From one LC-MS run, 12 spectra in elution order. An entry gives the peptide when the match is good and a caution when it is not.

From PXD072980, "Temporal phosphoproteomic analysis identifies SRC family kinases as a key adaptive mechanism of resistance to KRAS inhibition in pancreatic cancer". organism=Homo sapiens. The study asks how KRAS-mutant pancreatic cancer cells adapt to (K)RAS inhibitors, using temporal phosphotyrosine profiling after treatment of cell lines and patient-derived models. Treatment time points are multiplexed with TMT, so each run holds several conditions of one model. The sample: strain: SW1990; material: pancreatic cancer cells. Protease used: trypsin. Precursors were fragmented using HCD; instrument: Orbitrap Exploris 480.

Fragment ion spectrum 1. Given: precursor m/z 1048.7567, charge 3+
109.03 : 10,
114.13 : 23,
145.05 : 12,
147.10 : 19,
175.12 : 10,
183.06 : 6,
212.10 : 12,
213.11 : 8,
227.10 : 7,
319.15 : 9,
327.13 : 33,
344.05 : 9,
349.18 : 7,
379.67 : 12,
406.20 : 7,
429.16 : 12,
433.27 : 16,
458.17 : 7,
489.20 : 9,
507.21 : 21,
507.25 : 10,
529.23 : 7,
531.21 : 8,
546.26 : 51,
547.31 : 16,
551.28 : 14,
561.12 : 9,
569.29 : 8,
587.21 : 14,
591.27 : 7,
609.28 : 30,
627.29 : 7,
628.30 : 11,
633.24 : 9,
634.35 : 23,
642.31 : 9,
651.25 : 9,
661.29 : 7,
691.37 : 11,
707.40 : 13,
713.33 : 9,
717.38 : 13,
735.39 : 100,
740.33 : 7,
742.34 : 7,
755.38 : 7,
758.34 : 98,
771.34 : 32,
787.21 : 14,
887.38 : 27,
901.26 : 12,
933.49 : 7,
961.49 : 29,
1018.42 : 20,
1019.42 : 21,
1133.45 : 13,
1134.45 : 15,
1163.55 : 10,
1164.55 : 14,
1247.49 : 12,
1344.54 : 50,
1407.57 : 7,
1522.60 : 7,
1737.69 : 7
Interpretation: (tmtpro)-QNSTPESDY(ph)DNTPNDM(ox)EPDGMGSSR [leaning]; or (tmtpro)-QNSTPESDY(ph)DNTPNDMEPDGM(ox)GSSR [doubtful]
Peaks accounted for for the leading candidate: y1 = 175.12, y3 = 349.18, y4 = 406.20, b1 = 433.27, b2 = 547.31, b3 = 634.35, b4 = 735.39, b6 = 961.49, b8 = 1163.55, y10-CH4SO = 1018.42, y11-CH4SO = 1133.45, y12-CH4SO = 1247.49, y13-CH4SO = 1344.54, b4-H2O = 717.38, a4 = 707.40, a6 = 933.49, int. PND = 327.13, int. PESD = 429.16, int. PDGMG = 458.17, int. SDY(ph)D = 561.12, int. PESDY(ph)D = 787.21, y10-CH4SO isotope = 1019.42, y11-CH4SO isotope = 1134.45

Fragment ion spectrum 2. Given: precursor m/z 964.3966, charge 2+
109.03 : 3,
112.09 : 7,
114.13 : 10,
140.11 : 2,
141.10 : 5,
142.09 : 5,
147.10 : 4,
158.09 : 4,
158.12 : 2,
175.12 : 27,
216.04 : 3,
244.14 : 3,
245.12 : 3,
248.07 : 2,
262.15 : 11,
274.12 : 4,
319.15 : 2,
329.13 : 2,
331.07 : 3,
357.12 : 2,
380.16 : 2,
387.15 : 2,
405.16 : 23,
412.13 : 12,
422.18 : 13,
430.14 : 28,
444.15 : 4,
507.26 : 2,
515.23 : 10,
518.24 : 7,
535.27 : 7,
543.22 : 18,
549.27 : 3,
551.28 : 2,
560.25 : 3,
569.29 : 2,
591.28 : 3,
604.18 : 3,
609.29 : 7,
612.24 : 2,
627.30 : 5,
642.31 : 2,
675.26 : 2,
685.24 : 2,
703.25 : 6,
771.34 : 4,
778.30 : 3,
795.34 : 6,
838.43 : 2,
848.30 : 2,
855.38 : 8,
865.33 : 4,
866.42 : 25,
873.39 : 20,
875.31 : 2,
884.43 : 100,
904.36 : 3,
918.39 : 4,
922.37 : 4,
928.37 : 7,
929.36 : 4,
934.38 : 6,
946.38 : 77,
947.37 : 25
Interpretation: (tmtpro)-QT(ph)RNEEQS(ph)GDGSR [tentative]; or (tmtpro)-QT(ph)RNEEQSGDGS(ph)R [doubtful]
Peaks accounted for for the leading candidate: y1 = 175.12, y2 = 262.15, b4 = 884.43, y1-NH3 = 158.09, y2-H2O = 244.14, y2-NH3 = 245.12, y6-H3PO4 = 560.25, y9-H3PO4 = 946.38, b4-H2O = 866.42, imm. R-NH3 = 112.09

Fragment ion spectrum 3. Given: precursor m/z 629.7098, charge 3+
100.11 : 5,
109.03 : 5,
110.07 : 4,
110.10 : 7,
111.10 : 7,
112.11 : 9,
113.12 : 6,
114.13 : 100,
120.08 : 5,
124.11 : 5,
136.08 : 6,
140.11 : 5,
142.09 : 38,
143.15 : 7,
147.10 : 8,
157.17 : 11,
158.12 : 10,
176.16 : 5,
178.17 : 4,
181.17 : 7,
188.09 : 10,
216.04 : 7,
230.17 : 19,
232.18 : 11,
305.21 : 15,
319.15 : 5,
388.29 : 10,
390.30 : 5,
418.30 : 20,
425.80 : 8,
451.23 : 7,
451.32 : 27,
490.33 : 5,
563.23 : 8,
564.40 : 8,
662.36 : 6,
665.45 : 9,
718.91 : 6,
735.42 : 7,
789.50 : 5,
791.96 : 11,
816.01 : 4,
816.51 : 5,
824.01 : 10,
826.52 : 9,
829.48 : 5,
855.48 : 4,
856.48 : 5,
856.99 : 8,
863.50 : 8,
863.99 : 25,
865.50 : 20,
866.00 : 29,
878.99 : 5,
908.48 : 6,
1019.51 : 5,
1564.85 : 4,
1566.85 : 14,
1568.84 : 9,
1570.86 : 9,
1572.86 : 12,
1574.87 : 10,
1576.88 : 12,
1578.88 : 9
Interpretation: (tmtpro)-LK(tmtpro)EY(ph)TIK(tmtpro) [confident]
Peaks accounted for: y1 = 451.32, y2 = 564.40, y3 = 665.45, y4 = 908.48, y6(2+) = 735.42, b1 = 418.30, b2(2+) = 425.80, b3(2+) = 490.33, b5(2+) = 662.36, b6(2+) = 718.91, y5-H2O = 1019.51, a1 = 390.30, imm. Y = 136.08, imm. Y(ph) = 216.04, tag ion = 305.21

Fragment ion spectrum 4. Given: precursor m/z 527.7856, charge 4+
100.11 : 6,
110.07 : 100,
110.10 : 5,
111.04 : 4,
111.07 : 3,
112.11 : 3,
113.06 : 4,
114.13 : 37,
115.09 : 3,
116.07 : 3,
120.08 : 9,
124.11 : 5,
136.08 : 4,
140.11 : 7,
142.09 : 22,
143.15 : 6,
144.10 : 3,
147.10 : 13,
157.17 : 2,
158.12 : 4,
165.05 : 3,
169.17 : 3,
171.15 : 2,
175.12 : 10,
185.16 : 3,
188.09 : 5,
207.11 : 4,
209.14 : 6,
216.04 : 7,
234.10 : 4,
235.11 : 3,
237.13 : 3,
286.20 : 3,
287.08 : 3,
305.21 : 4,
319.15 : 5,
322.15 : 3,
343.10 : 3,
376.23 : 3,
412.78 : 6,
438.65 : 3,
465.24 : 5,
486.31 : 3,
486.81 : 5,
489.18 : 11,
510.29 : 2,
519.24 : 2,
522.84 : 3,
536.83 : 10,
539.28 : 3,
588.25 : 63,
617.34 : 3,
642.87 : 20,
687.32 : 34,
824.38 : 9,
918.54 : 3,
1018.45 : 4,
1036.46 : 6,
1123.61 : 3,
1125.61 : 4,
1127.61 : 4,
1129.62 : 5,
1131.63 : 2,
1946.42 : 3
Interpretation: (tmtpro)-K(tmtpro)SFTPDHVVY(ph)AR [confident]
Peaks accounted for: y1 = 175.12, y3 = 489.18, y4 = 588.25, y5 = 687.32, y6 = 824.38, y8 = 1036.46, b2(2+) = 412.78, b3(2+) = 486.31, b4(2+) = 536.83, b6(2+) = 642.87, y8-H2O = 1018.45, int. SF-CO = 207.11, int. HV-CO = 209.14, int. SF = 235.11, int. HV = 237.13, int. VY(ph) = 343.10, imm. H = 110.07, imm. F = 120.08, imm. Y = 136.08, imm. Y(ph) = 216.04, tag ion = 305.21

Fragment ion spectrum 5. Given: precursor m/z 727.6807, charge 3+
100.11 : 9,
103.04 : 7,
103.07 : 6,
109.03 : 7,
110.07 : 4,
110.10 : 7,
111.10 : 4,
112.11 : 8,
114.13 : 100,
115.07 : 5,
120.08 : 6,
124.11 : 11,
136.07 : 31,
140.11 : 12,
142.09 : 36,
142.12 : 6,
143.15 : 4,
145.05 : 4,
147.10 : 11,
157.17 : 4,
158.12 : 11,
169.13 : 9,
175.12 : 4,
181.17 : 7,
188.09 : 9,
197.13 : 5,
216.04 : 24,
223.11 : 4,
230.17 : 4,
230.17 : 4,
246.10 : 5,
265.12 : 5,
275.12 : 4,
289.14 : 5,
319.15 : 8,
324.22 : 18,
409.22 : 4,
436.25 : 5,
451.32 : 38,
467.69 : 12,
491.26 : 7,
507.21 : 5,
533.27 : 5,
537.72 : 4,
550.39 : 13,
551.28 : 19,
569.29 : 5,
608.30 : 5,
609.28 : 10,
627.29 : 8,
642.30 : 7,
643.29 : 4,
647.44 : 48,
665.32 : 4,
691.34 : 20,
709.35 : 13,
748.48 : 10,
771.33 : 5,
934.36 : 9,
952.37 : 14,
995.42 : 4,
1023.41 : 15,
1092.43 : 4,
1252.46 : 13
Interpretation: (tmtpro)-MDGTY(ph)AC(cam)SYTPVK(tmtpro) [confident]
Peaks accounted for: y1 = 451.32, y2 = 550.39, y3 = 647.44, y3(2+) = 324.22, y4 = 748.48, b1 = 436.25, b2 = 551.28, b3 = 608.30, b4 = 709.35, b5 = 952.37, b6 = 1023.41, b2-H2O = 533.27, b4-H2O = 691.34, b5-H2O = 934.36, b8-H2O = 1252.46, a6 = 995.42, imm. Y = 136.07, imm. Y(ph) = 216.04

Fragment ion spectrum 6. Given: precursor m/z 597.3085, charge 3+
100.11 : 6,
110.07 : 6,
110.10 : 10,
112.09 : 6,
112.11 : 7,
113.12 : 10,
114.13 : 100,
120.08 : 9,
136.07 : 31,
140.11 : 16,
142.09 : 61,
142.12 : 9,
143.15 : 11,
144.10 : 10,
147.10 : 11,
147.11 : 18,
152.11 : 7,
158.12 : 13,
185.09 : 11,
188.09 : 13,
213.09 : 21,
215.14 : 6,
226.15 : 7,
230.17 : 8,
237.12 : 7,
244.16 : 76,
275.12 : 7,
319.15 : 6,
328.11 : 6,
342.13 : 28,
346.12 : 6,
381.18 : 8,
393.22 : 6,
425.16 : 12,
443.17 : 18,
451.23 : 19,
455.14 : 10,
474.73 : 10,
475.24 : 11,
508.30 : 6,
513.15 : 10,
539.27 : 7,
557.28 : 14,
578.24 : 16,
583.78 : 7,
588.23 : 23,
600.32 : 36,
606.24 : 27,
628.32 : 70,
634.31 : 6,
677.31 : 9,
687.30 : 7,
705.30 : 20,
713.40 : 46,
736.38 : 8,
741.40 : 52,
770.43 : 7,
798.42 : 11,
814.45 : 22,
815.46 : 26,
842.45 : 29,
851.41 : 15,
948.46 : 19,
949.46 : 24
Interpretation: (tmtpro)-S(ph)RLTHLS(ph)LSRR [doubtful]; or (tmtpro)-S(ph)RLTHLSLS(ph)RR [doubtful]
Peaks accounted for for the leading candidate: y7 = 948.46, y7(2+) = 474.73, b2 = 628.32, b3 = 741.40, b4 = 842.45, a2 = 600.32, a3 = 713.40, a4 = 814.45, int. RLTH = 508.30, imm. H = 110.07, imm. R-NH3 = 112.09, y7(2+) isotope = 475.24

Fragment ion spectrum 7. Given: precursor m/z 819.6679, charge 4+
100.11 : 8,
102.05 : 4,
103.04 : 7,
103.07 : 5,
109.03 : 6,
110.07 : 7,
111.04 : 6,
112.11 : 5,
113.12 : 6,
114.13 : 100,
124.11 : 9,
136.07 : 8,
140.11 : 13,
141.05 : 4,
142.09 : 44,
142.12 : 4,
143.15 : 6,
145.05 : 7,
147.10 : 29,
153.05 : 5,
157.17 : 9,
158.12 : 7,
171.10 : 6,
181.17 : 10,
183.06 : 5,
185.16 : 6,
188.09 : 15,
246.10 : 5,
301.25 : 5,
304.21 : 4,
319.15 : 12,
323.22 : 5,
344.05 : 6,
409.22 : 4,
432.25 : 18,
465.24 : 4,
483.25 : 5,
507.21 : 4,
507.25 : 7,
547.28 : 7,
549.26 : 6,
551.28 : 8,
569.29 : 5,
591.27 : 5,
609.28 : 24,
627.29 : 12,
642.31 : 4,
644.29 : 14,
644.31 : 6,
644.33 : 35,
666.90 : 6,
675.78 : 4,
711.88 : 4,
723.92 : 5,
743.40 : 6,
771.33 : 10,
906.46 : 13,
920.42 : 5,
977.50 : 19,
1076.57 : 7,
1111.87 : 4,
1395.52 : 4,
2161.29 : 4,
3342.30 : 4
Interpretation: (tmtpro)-K(tmtpro)THIQDNHDGTY(ph)TVAYVPDVTGR [leaning]; or (tmtpro)-K(tmtpro)THIQDNHDGTYT(ph)VAYVPDVTGR [doubtful]; or (tmtpro)-K(tmtpro)T(ph)HIQDNHDGTYTVAYVPDVTGR [doubtful]
Peaks accounted for for the leading candidate: y4 = 432.25, y5 = 547.28, y6 = 644.33, y7 = 743.40, y8 = 906.46, y9 = 977.50, y10 = 1076.57, imm. H = 110.07, imm. Y = 136.07

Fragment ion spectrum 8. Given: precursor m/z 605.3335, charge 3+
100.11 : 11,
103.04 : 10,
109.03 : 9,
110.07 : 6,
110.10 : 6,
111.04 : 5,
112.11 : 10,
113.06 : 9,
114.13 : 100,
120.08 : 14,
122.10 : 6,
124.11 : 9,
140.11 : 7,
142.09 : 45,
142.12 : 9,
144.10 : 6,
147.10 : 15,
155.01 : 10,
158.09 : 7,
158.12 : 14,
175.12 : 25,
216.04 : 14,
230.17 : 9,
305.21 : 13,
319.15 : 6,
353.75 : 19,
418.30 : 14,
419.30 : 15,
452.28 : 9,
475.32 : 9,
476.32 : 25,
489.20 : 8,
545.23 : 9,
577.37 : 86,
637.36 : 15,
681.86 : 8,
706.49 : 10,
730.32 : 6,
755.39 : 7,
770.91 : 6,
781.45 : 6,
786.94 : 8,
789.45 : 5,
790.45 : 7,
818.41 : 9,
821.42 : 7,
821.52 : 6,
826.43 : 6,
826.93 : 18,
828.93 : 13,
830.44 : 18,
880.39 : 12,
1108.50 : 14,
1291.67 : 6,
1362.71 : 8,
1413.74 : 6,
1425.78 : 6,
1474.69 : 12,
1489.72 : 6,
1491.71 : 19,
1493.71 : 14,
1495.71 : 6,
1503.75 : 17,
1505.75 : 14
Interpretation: (tmtpro)-FANY(ph)IDK(tmtpro)VR [confident]
Peaks accounted for: y1 = 175.12, y3 = 706.49, y3(2+) = 353.75, y4 = 821.52, y7 = 1291.67, y8 = 1362.71, y8(2+) = 681.86, b1 = 452.28, b3 = 637.36, b4 = 880.39, b6 = 1108.50, b7(2+) = 770.91, y1-NH3 = 158.09, imm. F = 120.08, imm. Y(ph) = 216.04, tag ion = 305.21

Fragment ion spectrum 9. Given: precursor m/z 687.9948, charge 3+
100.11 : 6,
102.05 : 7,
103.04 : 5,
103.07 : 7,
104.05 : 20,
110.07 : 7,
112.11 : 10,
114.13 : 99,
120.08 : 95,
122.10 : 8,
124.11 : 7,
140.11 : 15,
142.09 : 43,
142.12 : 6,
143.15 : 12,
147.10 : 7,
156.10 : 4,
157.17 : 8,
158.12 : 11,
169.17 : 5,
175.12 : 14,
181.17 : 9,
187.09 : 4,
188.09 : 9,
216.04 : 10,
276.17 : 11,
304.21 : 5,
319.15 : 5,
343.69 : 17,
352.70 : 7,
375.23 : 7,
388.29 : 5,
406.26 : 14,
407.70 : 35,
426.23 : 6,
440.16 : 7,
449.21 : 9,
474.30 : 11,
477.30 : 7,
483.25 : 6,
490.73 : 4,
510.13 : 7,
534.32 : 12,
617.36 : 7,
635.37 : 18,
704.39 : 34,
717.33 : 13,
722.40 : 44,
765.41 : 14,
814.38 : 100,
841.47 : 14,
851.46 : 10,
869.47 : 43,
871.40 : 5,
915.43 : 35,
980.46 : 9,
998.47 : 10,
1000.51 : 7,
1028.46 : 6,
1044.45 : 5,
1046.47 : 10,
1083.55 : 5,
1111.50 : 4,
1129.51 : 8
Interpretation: (tmtpro)-TAGTSFMM(ox)TPY(ph)VVTR [tentative]; or (tmtpro)-TAGTSFM(ox)MTPY(ph)VVTR [tentative]
Peaks accounted for for the leading candidate: y1 = 175.12, y2 = 276.17, y3 = 375.23, y4 = 474.30, y5 = 717.33, y6 = 814.38, y6(2+) = 407.70, y7 = 915.43, b1 = 406.26, b2 = 477.30, b3 = 534.32, b4 = 635.37, b5 = 722.40, b6 = 869.47, b7 = 1000.51, y7-H2O(2+) = 449.21, y8-CH4SO = 998.47, y8-H2O = 1044.45, y9-CH4SO = 1129.51, b4-H2O = 617.36, b5-H2O = 704.39, b6-H2O = 851.46, b8-CH4SO = 1083.55, a6 = 841.47, int. PY(ph)V = 440.16, imm. M = 104.05, imm. F = 120.08, imm. Y(ph) = 216.04

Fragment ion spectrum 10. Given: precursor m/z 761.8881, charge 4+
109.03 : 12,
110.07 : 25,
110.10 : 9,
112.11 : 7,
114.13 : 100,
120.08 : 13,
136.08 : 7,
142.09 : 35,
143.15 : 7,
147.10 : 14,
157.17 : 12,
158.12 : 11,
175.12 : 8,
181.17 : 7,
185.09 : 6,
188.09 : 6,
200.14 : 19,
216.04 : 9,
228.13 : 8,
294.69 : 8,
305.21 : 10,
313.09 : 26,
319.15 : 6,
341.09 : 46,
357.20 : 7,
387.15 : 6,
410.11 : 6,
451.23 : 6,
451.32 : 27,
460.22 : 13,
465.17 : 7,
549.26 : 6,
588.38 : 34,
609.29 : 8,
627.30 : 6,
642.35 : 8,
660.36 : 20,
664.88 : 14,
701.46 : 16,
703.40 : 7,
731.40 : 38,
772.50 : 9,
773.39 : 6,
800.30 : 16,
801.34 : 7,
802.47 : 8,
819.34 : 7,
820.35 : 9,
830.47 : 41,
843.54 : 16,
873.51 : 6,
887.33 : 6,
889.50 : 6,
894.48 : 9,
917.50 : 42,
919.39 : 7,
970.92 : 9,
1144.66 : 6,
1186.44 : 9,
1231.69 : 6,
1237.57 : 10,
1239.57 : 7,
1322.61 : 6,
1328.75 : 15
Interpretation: (tmtpro)-GGPGSAVSPY(ph)PTFNPSSDVAALHK(tmtpro) [confident]
Peaks accounted for: y1 = 451.32, y2 = 588.38, y2(2+) = 294.69, y3 = 701.46, y4 = 772.50, y5 = 843.54, y8 = 1144.66, y9 = 1231.69, y10 = 1328.75, y10(2+) = 664.88, y14(2+) = 894.48, b5 = 660.36, b6 = 731.40, b7 = 830.47, b8 = 917.50, b5-H2O = 642.35, b10-H2O = 1239.57, a6 = 703.40, a7 = 802.47, a8 = 889.50, int. SP = 185.09, int. PY(ph)-CO = 313.09, int. PY(ph) = 341.09, int. PSSD = 387.15, int. PTFN = 460.22, int. PY(ph)PTFN = 800.30, imm. H = 110.07, imm. F = 120.08, imm. Y = 136.08, imm. Y(ph) = 216.04, tag ion = 305.21

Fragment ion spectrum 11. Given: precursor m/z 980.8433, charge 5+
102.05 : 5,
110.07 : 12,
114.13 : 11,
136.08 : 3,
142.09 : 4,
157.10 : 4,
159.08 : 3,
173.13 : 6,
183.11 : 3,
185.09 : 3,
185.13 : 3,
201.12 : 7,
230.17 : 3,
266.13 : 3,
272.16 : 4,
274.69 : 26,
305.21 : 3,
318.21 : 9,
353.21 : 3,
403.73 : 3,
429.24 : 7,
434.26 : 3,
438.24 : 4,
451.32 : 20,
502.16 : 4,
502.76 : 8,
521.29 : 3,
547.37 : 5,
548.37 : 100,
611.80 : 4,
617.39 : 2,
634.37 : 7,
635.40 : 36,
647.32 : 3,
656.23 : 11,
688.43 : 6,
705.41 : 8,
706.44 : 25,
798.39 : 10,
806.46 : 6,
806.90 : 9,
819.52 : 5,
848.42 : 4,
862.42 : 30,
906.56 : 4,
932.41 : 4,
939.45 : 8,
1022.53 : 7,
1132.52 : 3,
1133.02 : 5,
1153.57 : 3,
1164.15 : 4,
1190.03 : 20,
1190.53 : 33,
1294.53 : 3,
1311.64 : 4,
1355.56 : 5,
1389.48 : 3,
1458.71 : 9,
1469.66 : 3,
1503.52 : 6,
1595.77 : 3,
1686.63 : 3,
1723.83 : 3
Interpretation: (tmtpro)-ESLATSEMSAFHQPGPC(cam)EDPSC(cam)LTHGDYY(ph)DNLSLASPK(tmtpro) [tentative]; or (tmtpro)-ESLATSEMSAFHQPGPC(cam)EDPSC(cam)LTHGDY(ph)YDNLSLASPK(tmtpro) [doubtful]; or (tmtpro)-ESLATSEMSAFHQPGPC(cam)EDPSC(cam)LT(ph)HGDYYDNLSLASPK(tmtpro) [doubtful]; or (tmtpro)-ESLATSEMSAFHQPGPC(cam)EDPS(ph)C(cam)LTHGDYYDNLSLASPK(tmtpro) [doubtful]
Peaks accounted for for the leading candidate: y1 = 451.32, y2 = 548.37, y2(2+) = 274.69, y3 = 635.40, y3(2+) = 318.21, y4 = 706.44, y5 = 819.52, y6 = 906.56, b1 = 434.26, b2 = 521.29, b3 = 634.37, b4 = 705.41, b5 = 806.46, b7 = 1022.53, b8 = 1153.57, b10 = 1311.64, b11 = 1458.71, b12 = 1595.77, b12(2+) = 798.39, b13 = 1723.83, b13(2+) = 862.42, b15(2+) = 939.45, b18(2+) = 1132.52, b19(2+) = 1190.03, b31(3+) = 1294.53, y3-H2O = 617.39, y4-H2O = 688.43, int. PS-CO = 157.10, int. SA = 159.08, int. SL-CO = 173.13, int. SL-H2O = 183.11, int. PS = 185.09, int. LA = 185.13, int. SL = 201.12, int. HQ = 266.13, int. SLA = 272.16, int. PC(cam)ED = 502.16, int. PGPC(cam)ED = 656.23, imm. E = 102.05, imm. H = 110.07, imm. Y = 136.08, tag ion = 305.21, b18(2+) isotope = 1133.02, b19(2+) isotope = 1190.53

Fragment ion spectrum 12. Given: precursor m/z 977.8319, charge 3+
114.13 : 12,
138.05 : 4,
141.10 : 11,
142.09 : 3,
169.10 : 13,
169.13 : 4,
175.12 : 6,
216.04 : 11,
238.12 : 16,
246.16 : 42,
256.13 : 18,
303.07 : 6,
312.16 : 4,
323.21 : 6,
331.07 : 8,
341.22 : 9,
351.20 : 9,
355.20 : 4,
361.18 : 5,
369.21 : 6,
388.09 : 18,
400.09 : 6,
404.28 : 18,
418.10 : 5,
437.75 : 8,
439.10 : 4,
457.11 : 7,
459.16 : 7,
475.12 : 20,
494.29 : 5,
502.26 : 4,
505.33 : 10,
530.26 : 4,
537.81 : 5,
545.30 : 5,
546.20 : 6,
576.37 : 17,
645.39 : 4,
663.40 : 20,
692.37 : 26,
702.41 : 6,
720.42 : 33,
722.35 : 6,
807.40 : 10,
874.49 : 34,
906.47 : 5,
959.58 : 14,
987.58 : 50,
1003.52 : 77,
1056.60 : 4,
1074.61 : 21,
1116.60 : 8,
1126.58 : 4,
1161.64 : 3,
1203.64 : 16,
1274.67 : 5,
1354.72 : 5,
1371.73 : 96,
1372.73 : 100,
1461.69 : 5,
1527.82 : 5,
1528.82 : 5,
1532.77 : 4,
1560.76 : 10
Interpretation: (tmtpro)-VTASGPGLSSY(ph)GVPASLPVDFAIDAR [confident]
Peaks accounted for: y1 = 175.12, y2 = 246.16, y3 = 361.18, y5 = 545.30, y6 = 692.37, y7 = 807.40, y8 = 906.47, y9 = 1003.52, y9(2+) = 502.26, y10 = 1116.60, y11 = 1203.64, y12 = 1274.67, y13 = 1371.73, y15 = 1527.82, b1 = 404.28, b2 = 505.33, b3 = 576.37, b4 = 663.40, b5 = 720.42, b7 = 874.49, b8 = 987.58, b9 = 1074.61, b10 = 1161.64, b12 = 1461.69, b13 = 1560.76, b4-H2O = 645.39, b5-H2O = 702.41, b9-H2O = 1056.60, a8 = 959.58, a13 = 1532.77, int. PA-CO = 141.10, int. PA = 169.10, int. PAS-H2O = 238.12, int. PAS = 256.13, int. SY(ph)-CO = 303.07, int. PVD = 312.16, int. SY(ph) = 331.07, int. PGLS = 355.20, int. PASL = 369.21, int. SY(ph)G = 388.09, int. SSY(ph)-H2O = 400.09, int. SSY(ph) = 418.10, int. SSY(ph)G = 475.12, int. PVDFA = 530.26, imm. Y(ph) = 216.04, y13 isotope = 1372.73, y15 isotope = 1528.82